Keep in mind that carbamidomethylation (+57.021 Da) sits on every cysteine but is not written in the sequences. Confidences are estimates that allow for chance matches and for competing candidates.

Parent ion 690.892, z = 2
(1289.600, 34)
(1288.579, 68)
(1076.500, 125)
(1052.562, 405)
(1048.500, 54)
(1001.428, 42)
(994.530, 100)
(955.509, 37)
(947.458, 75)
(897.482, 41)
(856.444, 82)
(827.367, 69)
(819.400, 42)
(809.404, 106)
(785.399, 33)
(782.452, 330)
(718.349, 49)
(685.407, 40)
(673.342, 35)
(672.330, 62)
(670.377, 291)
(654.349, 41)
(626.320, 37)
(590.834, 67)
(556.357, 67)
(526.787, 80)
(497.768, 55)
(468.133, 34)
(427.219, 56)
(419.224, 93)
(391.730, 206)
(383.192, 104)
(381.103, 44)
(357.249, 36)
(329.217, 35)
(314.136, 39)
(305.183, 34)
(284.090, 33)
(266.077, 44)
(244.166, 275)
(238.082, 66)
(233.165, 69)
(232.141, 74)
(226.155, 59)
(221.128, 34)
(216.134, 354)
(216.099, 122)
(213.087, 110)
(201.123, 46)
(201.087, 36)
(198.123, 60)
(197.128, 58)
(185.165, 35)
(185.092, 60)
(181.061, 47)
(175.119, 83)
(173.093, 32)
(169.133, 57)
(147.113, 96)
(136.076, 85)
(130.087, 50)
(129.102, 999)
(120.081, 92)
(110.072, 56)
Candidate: ISKPVADPSELPK
How sure: 99%
Modified residues: none
Formula: C62H105N15O20
Backbone bonds with an ion: 9 of 12
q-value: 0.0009
From protein: Glutamine synthetase (LOC100842712, I1J2T4)
Location: 98-110
Taxon: Brachypodium distachyon
Precursor neutral mass: 1379.769 Da
Order taken from the database: I1-S2, P8-E10
Marked peaks: 147.11 -> y1, 244.17 -> y2, 357.25 -> y3, 670.38 -> y6, 785.40 -> y7, 856.44 -> y8, 955.51 -> y9, 1052.56 -> y10, 526.79 -> y10++, 590.83 -> y11++, 201.12 -> b2, 329.22 -> b3, 129.10 -> y1-H2O, 130.09 -> y1-NH3, 226.16 -> y2-H2O, 314.14 -> internal PSE, 383.19 -> internal PVAD, 427.22 -> internal PSEL

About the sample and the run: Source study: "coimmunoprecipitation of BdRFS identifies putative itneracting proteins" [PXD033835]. The biological material was derived from Brachypodium distachyon. Conditions of this sample: material: leaf; health: healthy; extract: co-immunoprecipitation eluate, in-gel trypsin digest. Proteins were subjected to digestion with trypsin. Fragmentation was carried out by HCD, with Q Exactive HF as the instrument.